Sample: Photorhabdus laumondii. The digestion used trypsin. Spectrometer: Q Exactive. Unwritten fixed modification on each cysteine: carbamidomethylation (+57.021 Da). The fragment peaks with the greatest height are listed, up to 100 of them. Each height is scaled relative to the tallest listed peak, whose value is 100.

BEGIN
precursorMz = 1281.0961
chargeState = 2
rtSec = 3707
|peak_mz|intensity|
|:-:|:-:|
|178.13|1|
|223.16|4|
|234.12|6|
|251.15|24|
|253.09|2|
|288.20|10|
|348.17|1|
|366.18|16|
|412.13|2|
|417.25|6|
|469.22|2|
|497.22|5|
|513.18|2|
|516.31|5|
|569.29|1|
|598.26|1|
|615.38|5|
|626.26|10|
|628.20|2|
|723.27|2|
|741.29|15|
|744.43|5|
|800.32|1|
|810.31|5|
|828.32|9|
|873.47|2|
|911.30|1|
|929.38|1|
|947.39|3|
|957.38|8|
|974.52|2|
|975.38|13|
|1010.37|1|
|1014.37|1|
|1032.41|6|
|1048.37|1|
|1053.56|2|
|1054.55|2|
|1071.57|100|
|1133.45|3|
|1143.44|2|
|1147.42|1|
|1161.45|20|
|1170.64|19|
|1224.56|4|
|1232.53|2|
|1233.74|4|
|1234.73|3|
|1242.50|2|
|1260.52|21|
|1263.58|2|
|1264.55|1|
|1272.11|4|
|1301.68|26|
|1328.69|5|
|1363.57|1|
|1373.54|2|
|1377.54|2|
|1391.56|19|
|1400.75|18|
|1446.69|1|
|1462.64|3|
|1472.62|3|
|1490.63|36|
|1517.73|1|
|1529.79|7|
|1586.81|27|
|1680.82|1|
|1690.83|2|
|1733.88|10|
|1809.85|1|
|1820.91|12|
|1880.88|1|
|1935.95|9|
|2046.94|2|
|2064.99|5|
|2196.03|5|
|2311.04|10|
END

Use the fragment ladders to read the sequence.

In neutral form, the 2+ precursor at m/z 1281.0961 has a mass of 2560.178 Da.

For the y series, read from the C-terminus and start from water plus a proton (19.018):
y2 288.20: +269.18 = tentatively L/I + R, order unknown
y3 417.25: +129.05 = E
y4 516.31: +99.06 = V
y5 615.38: +99.07 = V
y6 744.43: +129.05 = E
y7 873.47: +129.04 = E
y8 974.52: +101.05 = T
y9 1071.57: +97.05 = P
y10 1170.64: +99.07 = V
y11 1301.68: +131.04 = M
y12 1400.75: +99.07 = V
y13 1529.79: +129.04 = E
y14 1586.81: +57.02 = G
y15 1733.88: +147.07 = F
y16 1820.91: +87.03 = S
y17 1935.95: +115.04 = D
y18 2064.99: +129.04 = E
y19 2196.03: +131.04 = M
y20 2311.04: +115.01 = D
Step from the final y ion to the whole peptide (MH+): 250.14 = tentatively H + L/I, order unknown

Here is the b series, read from the N-terminus and starting from a proton (1.007):
b2 251.15: +250.14 = tentatively H + L/I, order unknown
b3 366.18: +115.03 = D
b4 497.22: +131.04 = M
b5 626.26: +129.04 = E
b6 741.29: +115.03 = D
b7 828.32: +87.03 = S
b8 975.38: +147.06 = F
b9 1032.41: +57.03 = G
b10 1161.45: +129.04 = E
b11 1260.52: +99.07 = V
b12 1391.56: +131.04 = M
b13 1490.63: +99.07 = V

Sequence with mass gaps: [gap 250.14]DMEDSFGEVMVPTEEVVE[gap 269.18].

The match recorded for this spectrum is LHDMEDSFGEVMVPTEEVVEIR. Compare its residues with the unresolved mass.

Gap 250.14 -> LH (250.143)
Gap 269.18 -> IR (269.185)
Peptide mass: 2560.183 Da (calculated).

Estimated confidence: firm, 99%
Marked peaks:
  1071.57 y9
  1490.63 b13
  1586.81 y14
  1301.68 y11
  251.15 b2
  1260.52 b11
  1161.45 b10
  1170.64 y10
  1391.56 b12
  1400.75 y12
  366.18 b3
  741.29 b6
  975.38 b8
  1820.91 y16
  626.26 b5
  2311.04 y20
  1733.88 y15
  288.20 y2
  828.32 b7
  1935.95 y17
  957.38 b8-H2O
  1529.79 y13
  1032.41 b9
  417.25 y3
  497.22 b4
  744.43 y6
  2064.99 y18
  810.31 b7-H2O
  615.38 y5
  2196.03 y19
  516.31 y4
  1272.11 precursor-H2O(2+)
  1224.56 y21(2+)
  223.16 a2
  947.39 a8
  1472.62 b13-H2O
  1462.64 a13
  1133.45 a10
  253.09 internal HD
  873.47 y7
  974.52 y8
  1232.53 a11
  1054.55 y9-NH3
  1143.44 b10-H2O
  469.22 a4
  1053.56 y9-H2O
  1242.50 b11-H2O
  1373.54 b12-H2O
  513.18 internal HDME
  723.27 b6-H2O
  348.17 b3-H2O
  598.26 a5
  1363.57 a12
  800.32 a7